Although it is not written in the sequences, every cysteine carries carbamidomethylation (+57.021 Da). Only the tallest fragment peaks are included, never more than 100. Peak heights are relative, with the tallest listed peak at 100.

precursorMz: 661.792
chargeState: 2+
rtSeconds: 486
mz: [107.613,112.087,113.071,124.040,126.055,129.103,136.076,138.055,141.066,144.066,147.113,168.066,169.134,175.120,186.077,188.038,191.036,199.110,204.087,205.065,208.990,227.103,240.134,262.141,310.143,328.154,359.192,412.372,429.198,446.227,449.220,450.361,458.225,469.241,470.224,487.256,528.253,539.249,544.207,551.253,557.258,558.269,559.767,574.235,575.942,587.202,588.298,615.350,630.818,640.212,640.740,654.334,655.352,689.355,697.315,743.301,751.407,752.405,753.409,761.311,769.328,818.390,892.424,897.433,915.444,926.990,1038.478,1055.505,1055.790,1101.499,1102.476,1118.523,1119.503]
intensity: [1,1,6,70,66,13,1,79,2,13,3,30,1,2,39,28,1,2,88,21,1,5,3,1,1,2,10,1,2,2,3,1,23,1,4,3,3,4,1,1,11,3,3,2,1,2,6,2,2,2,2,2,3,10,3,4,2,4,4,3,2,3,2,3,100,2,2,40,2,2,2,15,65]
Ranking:
- GM[+15.9949]PETTQPDK, carrying O-linked sugar of composition HexNAc1 (+203.079 Da) at an undetermined site | 0.90
Precursor neutral mass: 1321.569 Da
Peak assignments: 147.113: y1; 262.141: y2; 359.192: y3; 487.256: y4; 588.298: y5; 689.355: y6; 818.390: y7; 915.444: y8; 458.225: y8^2+; 205.065: b2; 761.311: b7; 129.103: y1-18; 469.241: y4-18; 470.224: y4-17; 897.433: y8-18; 449.220: y8-18^2+; 141.066: b2-64; 697.315: b7-64; 743.301: b7-18; 138.055: oxonium HexNAc fragment; 144.066: oxonium HexNAc fragment; 168.066: oxonium HexNAc-2H2O; 186.077: oxonium HexNAc-H2O; 204.087: oxonium HexNAc; 1119.503: Y0; 199.110: internal PE-28; 227.103: internal PE; 328.154: internal PET; 429.198: internal PETT; 557.258: internal PETTQ

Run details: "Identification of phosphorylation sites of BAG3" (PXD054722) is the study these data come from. The sample originates from Homo sapiens. The study asks which BAG3 residues are phosphorylated by CaMKII, a kinase activated during proteasome inhibition. FLAG-tagged BAG3 was co-expressed in HEK293 cells with an empty Myc vector or with CaMKIIβ or CaMKIIδ (D-S) Myc constructs. BAG3 was then immunopurified and its phosphosites were mapped by LC-MS/MS. Experimental condition: strain: HEK293; material: cells; genotype: BAG3-FLAG + CaMKIIβ(D-S)-Myc overexpression; extract: anti-FLAG immunoprecipitate, BAG3 gel band, trypsin digest. Proteins were digested with trypsin. Fragmentation: HCD; instrument: Q Exactive.